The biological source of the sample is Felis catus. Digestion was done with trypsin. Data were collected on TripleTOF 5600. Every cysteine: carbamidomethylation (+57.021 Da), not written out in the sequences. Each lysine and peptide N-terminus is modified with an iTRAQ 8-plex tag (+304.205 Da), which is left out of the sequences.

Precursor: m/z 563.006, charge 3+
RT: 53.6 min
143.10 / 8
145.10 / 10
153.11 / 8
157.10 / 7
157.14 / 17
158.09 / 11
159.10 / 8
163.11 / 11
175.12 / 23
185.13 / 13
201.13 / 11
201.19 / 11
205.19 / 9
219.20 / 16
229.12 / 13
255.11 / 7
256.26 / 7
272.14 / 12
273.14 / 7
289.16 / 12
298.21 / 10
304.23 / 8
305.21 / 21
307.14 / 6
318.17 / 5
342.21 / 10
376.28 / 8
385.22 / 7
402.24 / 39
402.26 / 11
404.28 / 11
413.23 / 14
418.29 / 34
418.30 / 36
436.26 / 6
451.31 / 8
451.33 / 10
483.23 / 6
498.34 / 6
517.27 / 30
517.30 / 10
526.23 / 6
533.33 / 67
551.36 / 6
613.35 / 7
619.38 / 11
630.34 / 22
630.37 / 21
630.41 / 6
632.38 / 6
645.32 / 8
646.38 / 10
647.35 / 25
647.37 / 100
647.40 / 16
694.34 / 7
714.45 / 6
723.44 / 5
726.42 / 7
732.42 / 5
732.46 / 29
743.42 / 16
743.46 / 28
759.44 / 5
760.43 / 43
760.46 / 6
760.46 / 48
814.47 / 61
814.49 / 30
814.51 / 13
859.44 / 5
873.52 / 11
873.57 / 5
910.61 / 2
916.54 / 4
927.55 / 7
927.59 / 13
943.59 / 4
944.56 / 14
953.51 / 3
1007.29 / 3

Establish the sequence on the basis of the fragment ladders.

The precursor appears at m/z 563.006 with charge 3+; its neutral mass is 1685.996 Da.

Reading the y ions from the C-terminus, with water plus a proton (19.018) as the start:
y1 175.12: +156.10 = R
y2 289.16: +114.04 = N
y3 402.24: +113.08 = L/I
y4 517.27: +115.03 = D
y5 630.37: +113.10 = L/I
y6 743.46: +113.09 = L/I
The gap from the last y ion to the whole peptide (MH+) is 943.54, which corresponds to a gap that this step does not resolve

b series (read from the N-terminus; start 1.007, a proton):
b1 418.30: +417.29 = L/I with the terminal +304.21
b2 533.33: +115.03 = D
b3 647.37: +114.04 = N
b4 760.46: +113.09 = L/I
b6 944.56: +184.10 = possibly P + S (order not shown)

These singly charged ions give only part of the sequence: LDNL{184.10}LLDLNR. Each L may be isoleucine.

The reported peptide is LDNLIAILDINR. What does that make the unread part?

184.10: IA, 184.121 by calculation
Peptide mass: 1685.998 Da (calculated).

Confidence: very strong
What each peak is:
175.12  y1
289.16  y2
402.24  y3
517.27  y4
630.37  y5
743.46  y6
814.47  y7
927.55  y8
418.30  b1
533.33  b2
647.37  b3
760.46  b4
873.52  b5
944.56  b6
272.14  y2-NH3
385.22  y3-NH3
726.42  y6-NH3
630.34  b3-NH3
743.42  b4-NH3
619.38  a3
732.46  a4
157.14  IA-CO internal
185.13  IA internal
298.21  LIA internal
305.21  cleaved tag